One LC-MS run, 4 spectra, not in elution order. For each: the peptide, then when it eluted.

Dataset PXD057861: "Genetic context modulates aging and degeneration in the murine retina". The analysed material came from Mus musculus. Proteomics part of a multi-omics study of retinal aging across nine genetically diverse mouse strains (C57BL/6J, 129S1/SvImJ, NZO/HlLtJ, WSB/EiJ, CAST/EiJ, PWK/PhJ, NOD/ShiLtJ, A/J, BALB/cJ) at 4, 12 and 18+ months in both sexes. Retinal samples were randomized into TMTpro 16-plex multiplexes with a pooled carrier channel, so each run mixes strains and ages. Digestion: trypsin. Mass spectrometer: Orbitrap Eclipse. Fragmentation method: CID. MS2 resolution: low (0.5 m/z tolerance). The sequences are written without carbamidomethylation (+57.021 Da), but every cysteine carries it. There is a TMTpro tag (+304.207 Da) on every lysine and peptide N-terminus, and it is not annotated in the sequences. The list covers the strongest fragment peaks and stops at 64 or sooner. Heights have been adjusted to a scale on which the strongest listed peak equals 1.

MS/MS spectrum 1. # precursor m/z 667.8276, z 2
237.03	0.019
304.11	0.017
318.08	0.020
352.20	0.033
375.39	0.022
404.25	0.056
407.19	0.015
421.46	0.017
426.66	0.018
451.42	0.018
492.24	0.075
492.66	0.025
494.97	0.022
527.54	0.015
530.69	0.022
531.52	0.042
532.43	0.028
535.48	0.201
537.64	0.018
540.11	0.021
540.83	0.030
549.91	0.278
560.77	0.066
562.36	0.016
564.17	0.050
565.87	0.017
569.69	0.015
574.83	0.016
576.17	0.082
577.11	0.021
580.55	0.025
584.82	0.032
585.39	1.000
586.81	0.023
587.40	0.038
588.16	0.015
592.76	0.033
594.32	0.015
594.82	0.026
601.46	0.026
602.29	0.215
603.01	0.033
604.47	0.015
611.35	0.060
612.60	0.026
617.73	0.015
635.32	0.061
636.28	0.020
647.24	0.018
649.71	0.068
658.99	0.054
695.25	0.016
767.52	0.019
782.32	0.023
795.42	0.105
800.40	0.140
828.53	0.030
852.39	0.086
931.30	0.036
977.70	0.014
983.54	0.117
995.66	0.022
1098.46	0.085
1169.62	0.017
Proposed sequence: VMPYGMDAF
Certainty: firm, 99%
Fragment assignments:
b2: 535.48
y7: 800.40
b6: 983.54
b4: 795.42
b5: 852.39
b7: 1098.46
b1: 404.25
precursor-H2O^2+: 658.99
y8: 931.30
y3: 352.20
y7-H2O: 782.32
y5: 540.11
Retention time: 122.5 min

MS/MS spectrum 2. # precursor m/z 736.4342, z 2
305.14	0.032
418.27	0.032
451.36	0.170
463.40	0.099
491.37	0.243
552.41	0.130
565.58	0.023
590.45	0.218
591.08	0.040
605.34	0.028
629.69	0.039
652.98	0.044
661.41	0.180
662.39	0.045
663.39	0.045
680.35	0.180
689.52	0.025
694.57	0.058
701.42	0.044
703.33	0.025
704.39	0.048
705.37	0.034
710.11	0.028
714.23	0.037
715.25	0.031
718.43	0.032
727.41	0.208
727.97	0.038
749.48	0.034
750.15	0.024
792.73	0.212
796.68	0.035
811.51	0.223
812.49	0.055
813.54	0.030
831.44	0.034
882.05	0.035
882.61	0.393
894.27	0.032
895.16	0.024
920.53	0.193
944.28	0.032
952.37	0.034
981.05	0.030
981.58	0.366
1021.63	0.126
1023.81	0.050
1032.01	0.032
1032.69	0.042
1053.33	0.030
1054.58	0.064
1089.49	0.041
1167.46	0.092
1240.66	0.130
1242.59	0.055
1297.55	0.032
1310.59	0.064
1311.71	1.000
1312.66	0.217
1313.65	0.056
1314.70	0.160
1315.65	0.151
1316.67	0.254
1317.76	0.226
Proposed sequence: WVAMQTK
Certainty: firm, 99%
Fragment assignments:
y5: 882.61
y6: 981.58
b1: 491.37
y4: 811.51
b2: 590.45
precursor-H2O^2+: 727.41
b5: 920.53
y3: 680.35
b3: 661.41
y1: 451.36
y2: 552.41
b6: 1021.63
a1: 463.40
y4 13C: 812.49
y3-NH3: 663.39
Retention time: 76.0 min

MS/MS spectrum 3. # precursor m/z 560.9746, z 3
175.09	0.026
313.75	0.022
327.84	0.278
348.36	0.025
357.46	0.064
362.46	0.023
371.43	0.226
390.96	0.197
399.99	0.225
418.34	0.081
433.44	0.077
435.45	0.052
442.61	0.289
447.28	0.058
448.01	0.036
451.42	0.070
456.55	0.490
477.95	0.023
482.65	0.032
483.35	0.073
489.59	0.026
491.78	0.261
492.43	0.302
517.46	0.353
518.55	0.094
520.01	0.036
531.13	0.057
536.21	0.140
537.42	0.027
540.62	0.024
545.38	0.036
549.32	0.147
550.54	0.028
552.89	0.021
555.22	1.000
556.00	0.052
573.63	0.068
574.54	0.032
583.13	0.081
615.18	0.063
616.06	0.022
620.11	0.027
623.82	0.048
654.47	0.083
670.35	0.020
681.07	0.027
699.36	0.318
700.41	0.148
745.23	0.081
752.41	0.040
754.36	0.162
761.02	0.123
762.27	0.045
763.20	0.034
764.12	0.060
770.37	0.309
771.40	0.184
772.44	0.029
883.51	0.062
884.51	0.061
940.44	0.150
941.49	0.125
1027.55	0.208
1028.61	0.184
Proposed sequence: IVHSGLAYTMER
Certainty: firm, 99%
Fragment assignments:
precursor-H2O^3+: 555.22
b6^2+: 456.55
b2: 517.46
y5: 699.36
y6: 770.37
y7^2+: 442.61
b3^2+: 327.84
b7^2+: 491.78
b4^2+: 371.43
b5^2+: 399.99
y9: 1027.55
y6 13C: 771.40
b11^2+: 754.36
y8: 940.44
y5 13C: 700.41
y4: 536.21
b2 13C: 518.55
b3: 654.47
y10^2+: 583.13
b11-H2O^2+: 745.23
b1: 418.34
y7: 883.51
y6-H2O: 752.41
y1: 175.09
Retention time: 62.9 min

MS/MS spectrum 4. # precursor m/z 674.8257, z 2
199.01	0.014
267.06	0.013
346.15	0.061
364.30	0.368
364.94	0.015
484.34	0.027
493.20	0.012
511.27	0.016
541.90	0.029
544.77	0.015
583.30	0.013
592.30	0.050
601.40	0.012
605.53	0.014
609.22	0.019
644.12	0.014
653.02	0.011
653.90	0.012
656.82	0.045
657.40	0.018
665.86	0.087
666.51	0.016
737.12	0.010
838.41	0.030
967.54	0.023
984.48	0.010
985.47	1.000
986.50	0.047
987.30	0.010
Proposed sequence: GEMDTFPTF
Certainty: firm, 99%
Fragment assignments:
b6: 985.47
y3: 364.30
precursor-H2O^2+: 665.86
y3-H2O: 346.15
b6 13C: 986.50
b5: 838.41
b6-H2O: 967.54
Retention time: 116.6 min